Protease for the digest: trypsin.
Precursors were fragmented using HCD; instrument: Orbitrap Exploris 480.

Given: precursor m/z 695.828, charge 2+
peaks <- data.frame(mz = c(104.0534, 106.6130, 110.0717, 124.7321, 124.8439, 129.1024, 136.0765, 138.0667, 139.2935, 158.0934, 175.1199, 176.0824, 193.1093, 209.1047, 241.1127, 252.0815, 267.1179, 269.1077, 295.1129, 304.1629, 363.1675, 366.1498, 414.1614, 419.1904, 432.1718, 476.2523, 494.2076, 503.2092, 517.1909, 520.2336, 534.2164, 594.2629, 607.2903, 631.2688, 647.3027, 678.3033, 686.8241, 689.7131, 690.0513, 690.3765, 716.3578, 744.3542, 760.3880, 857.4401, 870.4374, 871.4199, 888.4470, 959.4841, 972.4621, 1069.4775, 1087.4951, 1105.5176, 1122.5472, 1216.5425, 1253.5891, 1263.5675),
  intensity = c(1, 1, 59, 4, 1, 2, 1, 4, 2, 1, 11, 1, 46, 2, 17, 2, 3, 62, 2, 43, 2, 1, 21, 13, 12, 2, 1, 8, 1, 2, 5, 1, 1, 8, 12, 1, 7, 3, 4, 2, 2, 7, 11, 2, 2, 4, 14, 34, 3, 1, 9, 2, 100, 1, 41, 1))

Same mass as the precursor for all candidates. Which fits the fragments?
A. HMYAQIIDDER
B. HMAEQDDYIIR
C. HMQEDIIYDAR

Choice A, HMYAQIIDDER. Matched b and y ions: 19 for A, 5 for B and 5 for C.

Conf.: secure, 99%
Explained peaks: 104.0534 -> immonium M; 110.0717 -> immonium H; 136.0765 -> immonium Y; 158.0934 -> y1-NH3; 175.1199 -> y1; 241.1127 -> a2; 267.1179 -> MY-CO internal; 269.1077 -> b2; 295.1129 -> MY internal; 304.1629 -> y2; 363.1675 -> YAQ internal; 366.1498 -> MYA internal; 414.1614 -> b3-H2O; 419.1904 -> y3; 432.1718 -> b3; 476.2523 -> YAQI internal; 494.2076 -> MYAQ internal; 503.2092 -> b4; 517.1909 -> y4-NH3; 534.2164 -> y4; 631.2688 -> b5; 647.3027 -> y5; 686.8241 -> parent-H2O++; 716.3578 -> a6; 744.3542 -> b6; 760.3880 -> y6; 857.4401 -> b7; 870.4374 -> y7-H2O; 871.4199 -> y7-NH3; 888.4470 -> y7; 959.4841 -> y8; 972.4621 -> b8; 1069.4775 -> b9-H2O; 1087.4951 -> b9; 1105.5176 -> y9-NH3; 1122.5472 -> y9; 1216.5425 -> b10; 1253.5891 -> y10